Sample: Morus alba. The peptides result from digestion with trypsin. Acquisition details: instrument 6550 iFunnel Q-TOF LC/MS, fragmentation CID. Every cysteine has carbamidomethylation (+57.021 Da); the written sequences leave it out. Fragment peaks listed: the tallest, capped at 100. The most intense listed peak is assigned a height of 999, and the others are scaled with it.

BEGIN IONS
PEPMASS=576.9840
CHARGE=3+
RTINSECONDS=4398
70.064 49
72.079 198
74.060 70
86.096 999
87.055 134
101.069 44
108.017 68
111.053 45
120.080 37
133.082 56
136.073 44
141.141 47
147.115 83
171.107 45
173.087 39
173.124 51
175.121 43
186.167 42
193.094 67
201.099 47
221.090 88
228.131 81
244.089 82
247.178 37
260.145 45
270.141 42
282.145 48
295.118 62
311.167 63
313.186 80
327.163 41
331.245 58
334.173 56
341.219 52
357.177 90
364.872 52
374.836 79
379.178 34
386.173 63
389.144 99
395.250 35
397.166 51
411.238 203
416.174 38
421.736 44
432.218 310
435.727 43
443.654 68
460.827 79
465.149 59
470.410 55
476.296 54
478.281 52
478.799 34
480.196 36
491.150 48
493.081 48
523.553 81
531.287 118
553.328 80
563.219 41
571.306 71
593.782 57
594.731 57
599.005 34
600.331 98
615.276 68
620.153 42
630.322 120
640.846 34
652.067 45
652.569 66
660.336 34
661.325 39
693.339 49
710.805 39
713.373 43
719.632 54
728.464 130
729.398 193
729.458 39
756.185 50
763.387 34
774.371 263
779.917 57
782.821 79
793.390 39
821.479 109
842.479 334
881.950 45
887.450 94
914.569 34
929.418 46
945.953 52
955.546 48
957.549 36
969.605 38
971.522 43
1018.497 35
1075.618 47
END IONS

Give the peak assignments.
| m/z | ion |
|---|---|
| 86.096 | Imm-L/I |
| 842.479 | b7 |
| 432.218 | y4 |
| 774.371 | y7 |
| 72.079 | Imm-V |
| 729.398 | b6 |
| 87.055 | Imm-N |
| 630.322 | b5 |
| 531.287 | y5 |
| 887.450 | y8 |
| 357.177 | int INE |
| 228.131 | int VAG |
| 571.306 | precursor-NH3(3+) |
| 341.219 | int LIN |
| 478.281 | b8(2+) |
| 955.546 | b8 |
| 421.736 | b7(2+) |
| 435.727 | y8-NH3(2+) |
| 175.121 | y1 |
| 640.846 | b11-NH3(2+) |
| 660.336 | y6 |
| 379.178 | y7-NH3(2+) |

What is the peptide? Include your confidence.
{"KICDLVLINEVAGER": 0.99}